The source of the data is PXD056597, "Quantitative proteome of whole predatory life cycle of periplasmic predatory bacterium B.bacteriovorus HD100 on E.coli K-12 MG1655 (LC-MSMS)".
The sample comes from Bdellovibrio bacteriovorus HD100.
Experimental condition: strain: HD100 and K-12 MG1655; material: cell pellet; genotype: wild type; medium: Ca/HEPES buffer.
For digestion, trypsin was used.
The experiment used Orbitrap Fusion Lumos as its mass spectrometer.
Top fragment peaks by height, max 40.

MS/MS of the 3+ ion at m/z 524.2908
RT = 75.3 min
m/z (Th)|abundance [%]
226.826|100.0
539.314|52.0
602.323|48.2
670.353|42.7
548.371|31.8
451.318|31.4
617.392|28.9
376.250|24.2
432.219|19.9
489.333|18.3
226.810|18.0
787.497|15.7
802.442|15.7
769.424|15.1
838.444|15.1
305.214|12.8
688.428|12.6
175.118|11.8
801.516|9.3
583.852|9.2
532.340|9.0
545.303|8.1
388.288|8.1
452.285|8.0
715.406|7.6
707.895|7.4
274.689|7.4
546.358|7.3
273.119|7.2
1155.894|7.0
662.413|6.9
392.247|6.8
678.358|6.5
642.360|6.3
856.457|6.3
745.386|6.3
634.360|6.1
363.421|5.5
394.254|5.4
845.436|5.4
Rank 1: (tmtpro)-AYMVSLGIAADR, 99%
Intensity explained: 44%
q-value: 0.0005
Taxon: Bdellovibrio bacteriovorus
Precursor neutral mass: 1569.851 Da
Interpreted peaks: y1+ at 175.118 | y2-NH3+ at 273.119 | tag ion at 305.214 | b1+ at 376.250 | y4+ at 432.219 | b2+ at 539.314 | y5+ at 545.303 | y6+ at 602.323 | a3+ at 642.360 | b3+ at 670.353 | y7+ at 715.406 | b4+ at 769.424 | y8+ at 802.442 | b5-H2O+ at 838.444 | b5+ at 856.457